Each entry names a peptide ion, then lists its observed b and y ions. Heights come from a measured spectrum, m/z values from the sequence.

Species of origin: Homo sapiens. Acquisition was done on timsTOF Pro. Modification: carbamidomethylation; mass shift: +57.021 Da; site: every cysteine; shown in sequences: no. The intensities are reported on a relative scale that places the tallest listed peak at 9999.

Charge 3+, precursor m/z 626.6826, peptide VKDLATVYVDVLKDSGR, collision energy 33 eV
319.172:4660 y3;
338.193:9174 y6^2+;
343.198:6840 b3;
434.199:3835 y4;
456.282:7743 b4;
527.319:827 b5;
562.294:7895 y5;
576.306:7519 y10^2+;
602.335:7065 b11^2+;
628.366:7519 b6;
675.378:9472 y6;
676.364:4211 y12^2+;
711.883:7817 y13^2+;
727.435:3684 b7;
768.425:5639 y14^2+;
774.447:4060 y7;
825.938:7216 y15^2+;
889.474:4887 y8;
988.542:9999 y9;
989.567:6166 b9;
1104.594:6088 b10;
1151.605:4887 y10;
1250.674:5561 y11;
1351.722:8568 y12

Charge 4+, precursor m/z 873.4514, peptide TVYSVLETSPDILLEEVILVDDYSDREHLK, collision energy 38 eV
364.187:4523 b3;
451.219:5585 b4;
526.298:3352 y4;
550.287:9999 b5;
639.291:6650 y10^2+;
663.371:1006 b6;
682.399:5248 y5;
688.826:6147 y11^2+;
745.368:4804 y12^2+;
792.414:2624 b7;
801.910:8100 y13^2+;
851.444:4523 y14^2+;
884.458:2346 y7;
893.461:4077 b8;
915.965:6816 y15^2+;
980.487:3686 y16^2+;
980.494:8656 b9;
1037.029:8603 y17^2+;
1047.522:3017 y8;
1093.571:4860 y18^2+;
1150.113:4189 y19^2+;
1192.573:4414 b11;
1207.626:4189 y20^2+;
1256.152:5976 y21^2+;
1277.576:2571 y10;
1299.668:4973 y22^2+

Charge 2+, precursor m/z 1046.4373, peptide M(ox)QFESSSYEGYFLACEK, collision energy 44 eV
276.101:2307 b2;
276.155:9999 y2;
423.170:5000 b3;
507.223:8461 y4;
552.212:7231 b4;
620.307:8305 y5;
639.244:6767 b5;
726.276:1384 b6;
767.376:4921 y6;
930.439:4077 y7;
987.460:6152 y8;
1105.414:2307 b9;
1116.503:5385 y9;
1162.436:1538 b10;
1279.566:4384 y10;
1656.689:1384 b14

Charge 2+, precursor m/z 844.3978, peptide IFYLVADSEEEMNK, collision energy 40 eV
261.156:2959 y2;
424.223:9999 b3;
537.307:1897 b4;
636.376:1695 b5;
822.440:2069 b7;
866.356:2270 y7;
981.383:3620 y8;
1052.420:1466 y9;
1151.489:2040 y10;
1264.573:1723 y11;
1296.599:1293 b11

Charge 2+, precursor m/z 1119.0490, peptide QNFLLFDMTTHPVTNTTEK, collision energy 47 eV
390.177:6821 b3;
478.251:5981 y4;
503.261:5419 b4;
592.294:8129 y5;
616.345:9999 b5;
693.341:9345 y6;
763.414:9159 b6;
792.410:3737 y7;
878.441:5795 b7;
889.463:4111 y8;
1026.521:5234 y9;
1110.529:7758 b9;
1127.569:6074 y10;
1228.617:5327 y11;
1359.657:5512 y12

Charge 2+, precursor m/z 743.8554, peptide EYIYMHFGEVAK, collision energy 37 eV
293.113:8622 b2;
317.218:6327 y3;
503.282:8529 y5;
650.351:7065 y6;
700.301:4221 b5;
787.410:9999 y7;
918.450:5322 y8;
1041.450:4677 b8;
1081.514:7797 y9;
1170.492:4863 b9;
1194.598:4128 y10

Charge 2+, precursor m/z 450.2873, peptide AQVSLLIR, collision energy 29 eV
200.103:395 b2;
288.203:218 y2;
299.171:271 b3;
386.203:330 b4;
401.287:751 y3;
514.371:1665 y4;
601.403:9999 y5;
700.472:1199 y6;
828.530:390 y7

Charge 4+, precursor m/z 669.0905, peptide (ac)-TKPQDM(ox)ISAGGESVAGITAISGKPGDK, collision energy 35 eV
380.171:5248 b6^2+;
544.309:6078 y5;
601.330:4475 y6;
607.841:1050 y13^2+;
688.362:9999 y7;
801.446:3535 y8;
857.952:6298 y19^2+;
872.484:552 y9;
958.010:4807 y21^2+;
973.531:3977 y10;
1143.637:2099 y12;
1214.674:4475 y13

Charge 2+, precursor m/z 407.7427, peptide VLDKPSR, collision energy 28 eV
262.151:2040 y2;
328.187:2174 b3;
359.204:5082 y3;
487.299:7255 y4;
602.326:9999 y5;
715.410:5151 y6

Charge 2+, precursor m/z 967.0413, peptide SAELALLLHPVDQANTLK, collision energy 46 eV
401.203:5771 b4;
472.240:4433 b5;
475.287:9999 y4;
585.324:6699 b6;
674.383:6801 y6;
698.408:6596 b7;
811.492:4021 b8;
888.479:8969 y8;
985.531:8764 y9;
1122.590:4948 y10;
1235.674:7836 y11;
1259.699:9589 b12;
1572.838:2062 b15;
1673.886:2370 b16

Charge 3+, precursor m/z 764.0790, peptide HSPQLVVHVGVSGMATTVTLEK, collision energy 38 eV
225.098:7841 b2;
389.239:4148 y3;
449.748:6249 b8^2+;
490.287:5341 y4;
527.793:5795 b10^2+;
563.294:3296 b5;
577.327:3693 b11^2+;
620.844:7729 b12^2+;
649.354:1704 b13^2+;
662.362:3806 b6;
690.403:6191 y6;
761.430:5737 b7;
765.403:9999 y15^2+;
791.451:5624 y7;
800.917:5512 b16^2+;
862.488:2329 y8;
864.472:5229 y17^2+;
921.014:4658 y18^2+;
951.499:2614 b19^2+;
993.529:3921 y9;
1033.569:7441 y20^2+;
1050.550:3977 y10;
1077.085:5341 y21^2+;
1137.582:511 y11;
1293.672:2842 y13

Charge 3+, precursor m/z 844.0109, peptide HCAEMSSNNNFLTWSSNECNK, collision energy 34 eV
261.156:5292 y2;
298.097:5615 b2;
421.186:4223 y3;
498.177:4653 b4;
512.711:5668 y8^2+;
516.187:1658 b9^2+;
550.229:4065 y4;
573.209:8075 b10^2+;
629.217:4653 b5;
646.743:6952 b11^2+;
664.272:9999 y5;
703.285:7060 b12^2+;
716.249:9037 b6;
751.304:8930 y6;
803.281:7377 b7;
838.336:7167 y7;
917.324:6415 b8;
1024.415:3957 y8;
1031.367:3584 b9;
1125.463:6952 y9;
1135.438:2138 b19^2+;
1145.410:2512 b10;
1292.478:4223 b11;
1405.562:2780 b12;
1506.610:5346 b13